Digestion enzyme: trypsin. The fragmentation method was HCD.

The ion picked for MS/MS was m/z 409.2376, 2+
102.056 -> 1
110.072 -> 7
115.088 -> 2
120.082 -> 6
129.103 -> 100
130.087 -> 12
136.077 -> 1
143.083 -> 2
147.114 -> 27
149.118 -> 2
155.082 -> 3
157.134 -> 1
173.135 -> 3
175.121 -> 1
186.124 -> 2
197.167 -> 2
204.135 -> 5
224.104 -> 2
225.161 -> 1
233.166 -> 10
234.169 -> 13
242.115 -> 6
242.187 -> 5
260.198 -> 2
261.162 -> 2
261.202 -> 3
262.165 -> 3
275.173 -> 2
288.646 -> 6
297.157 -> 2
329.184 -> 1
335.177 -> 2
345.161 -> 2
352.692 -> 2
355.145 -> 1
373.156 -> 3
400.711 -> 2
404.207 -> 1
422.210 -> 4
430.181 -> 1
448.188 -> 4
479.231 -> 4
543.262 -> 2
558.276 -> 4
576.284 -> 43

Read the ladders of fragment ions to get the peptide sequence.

The precursor is at m/z 409.2376, its charge is 2+, and its neutral mass is 816.461 Da.

y ladder (C-terminus first), start = water + proton (19.018):
y1 147.114: +128.096 = K
y2 204.135: +57.021 = G
y3 335.177: +131.042 = M
y4 422.210: +87.033 = S
y5 479.231: +57.021 = G
y6 576.284: +97.053 = P
Delta (MH+ - last y): 241.18 = maybe K + L/I; order not shown

From these steps alone: <241.18>PGSMGK.

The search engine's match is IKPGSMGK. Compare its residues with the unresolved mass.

241.18 Da is IK, whose residues add up to 241.179.
The peptide's calculated mass is 816.453 Da.

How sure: 99%
Annotation: y1-H2O = 129.10, y6 = 576.28, y1 = 147.11, y1-NH3 = 130.09, PGS internal = 242.12, y6++ = 288.65, b2 = 242.19, y2 = 204.14, y6-H2O = 558.28, y5 = 479.23, y4 = 422.21, PGSM internal = 373.16, y3 = 335.18, PGS-H2O internal = 224.10, y7++ = 352.69, y2-H2O = 186.12, PGSMG internal = 430.18, b2-NH3 = 225.16